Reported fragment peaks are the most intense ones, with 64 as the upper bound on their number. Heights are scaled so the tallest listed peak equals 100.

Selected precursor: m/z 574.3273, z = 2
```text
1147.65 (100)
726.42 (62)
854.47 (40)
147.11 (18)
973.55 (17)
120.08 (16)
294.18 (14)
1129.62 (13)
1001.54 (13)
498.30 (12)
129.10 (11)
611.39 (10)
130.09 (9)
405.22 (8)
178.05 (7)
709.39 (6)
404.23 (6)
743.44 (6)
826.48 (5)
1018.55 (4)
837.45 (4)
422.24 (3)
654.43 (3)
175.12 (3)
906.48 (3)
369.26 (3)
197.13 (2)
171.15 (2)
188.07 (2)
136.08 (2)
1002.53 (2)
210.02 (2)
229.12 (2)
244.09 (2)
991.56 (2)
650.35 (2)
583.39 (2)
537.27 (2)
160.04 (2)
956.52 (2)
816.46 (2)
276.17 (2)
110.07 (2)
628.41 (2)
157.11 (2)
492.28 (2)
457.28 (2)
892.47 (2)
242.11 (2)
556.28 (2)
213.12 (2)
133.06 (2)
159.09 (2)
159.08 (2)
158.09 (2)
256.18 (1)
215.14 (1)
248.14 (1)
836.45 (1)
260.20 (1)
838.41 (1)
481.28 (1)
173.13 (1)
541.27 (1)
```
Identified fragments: 147.11 [y1 +K]; 294.18 [y2 +F]; 422.24 [y3 +Q]; 537.27 [y4 +D]; 650.35 [y5 +L]; 892.47 [y7 +LE]; 256.18 [b2 +RV]; 369.26 [b3 +L]; 498.30 [b4 +E]; 611.39 [b5 +L]; 726.42 [b6 +D]; 854.47 [b7 +Q]; 1001.54 [b8 +F]; 129.10 [y1-18]; 130.09 [y1-17]; 276.17 [y2-18]; 404.23 [y3-18]; 405.22 [y3-17]; 481.28 [b4-17]; 709.39 [b6-17]; 837.45 [b7-17]; 583.39 [a5]; 826.48 [a7]; 973.55 [a8]; 1147.65 [precursor]; 229.12 [int. LD]; 244.09 [int. DQ]; 120.08 [immonium F]
Candidate sequences:
1. RVLELDQFK (prob. 99%)
Molecular formula: C52H86N14O15 | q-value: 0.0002 | Source protein: X-ray repair cross-complementing protein 6 (Xrcc6, P23475) | Location: 113-121 | Species: Mus musculus

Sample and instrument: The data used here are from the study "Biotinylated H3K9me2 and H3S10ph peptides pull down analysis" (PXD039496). Sampled organism(s): Mus musculus. Experimental condition: strain: EGFP-SSC cell line; material: spermatogonial stem cell lysate; time: 48 h differentiation co-culture; extract: biotin-streptavidin peptide pull-down, on-bead digest. For digestion, trypsin was used. The instrument in this experiment was Orbitrap Fusion Lumos. Where isotope peaks gave a fragment's charge, it was converted to its singly charged m/z.